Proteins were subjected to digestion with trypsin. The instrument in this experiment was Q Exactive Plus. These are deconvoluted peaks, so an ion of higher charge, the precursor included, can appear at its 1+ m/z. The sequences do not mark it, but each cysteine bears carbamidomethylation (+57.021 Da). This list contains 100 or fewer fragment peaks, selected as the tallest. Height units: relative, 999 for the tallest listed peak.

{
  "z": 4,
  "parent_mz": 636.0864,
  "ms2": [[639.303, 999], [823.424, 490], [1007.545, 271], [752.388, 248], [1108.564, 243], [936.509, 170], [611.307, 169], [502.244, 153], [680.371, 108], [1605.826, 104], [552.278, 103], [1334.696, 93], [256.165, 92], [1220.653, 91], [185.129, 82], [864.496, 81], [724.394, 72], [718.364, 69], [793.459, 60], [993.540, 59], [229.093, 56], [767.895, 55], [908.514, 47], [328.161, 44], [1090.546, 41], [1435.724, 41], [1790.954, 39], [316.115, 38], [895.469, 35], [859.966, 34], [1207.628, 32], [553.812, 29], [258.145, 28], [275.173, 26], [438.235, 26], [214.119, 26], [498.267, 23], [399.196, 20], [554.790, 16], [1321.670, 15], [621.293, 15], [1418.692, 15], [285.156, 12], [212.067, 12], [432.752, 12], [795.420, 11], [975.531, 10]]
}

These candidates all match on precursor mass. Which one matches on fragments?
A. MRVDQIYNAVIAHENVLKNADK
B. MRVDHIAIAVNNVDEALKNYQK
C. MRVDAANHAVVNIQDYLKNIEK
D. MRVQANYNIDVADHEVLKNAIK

Answer: B
The b and y ions that match come to 1 for A, 27 for B, 2 for C and 2 for D.

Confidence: 0.98
Interpreted peaks:
185.13 → internal IA
214.12 → internal VN
229.09 → internal NN
256.17 → internal AIA
258.15 → y2-NH3
275.17 → y2
285.16 → internal AVN
316.12 → internal DEA
328.16 → internal VNN
399.20 → internal AVNN
432.75 → y7++
438.24 → y3
502.24 → b4
552.28 → y4
553.81 → b10++
554.79 → y9++
611.31 → a5
621.29 → b5-H2O
639.30 → b5
680.37 → y5
718.36 → y12++
724.39 → a6
752.39 → b6
767.90 → y13++
793.46 → y6
823.42 → b7
859.97 → y15++
864.50 → y7
895.47 → y16++
908.51 → a8
936.51 → b8
975.53 → y8-H2O
993.54 → y8
1007.55 → b9
1090.55 → y9-H2O
1108.56 → y9
1207.63 → y10
1220.65 → b11
1321.67 → y11
1334.70 → b12
1418.69 → y12-NH3
1435.72 → y12
1605.83 → y14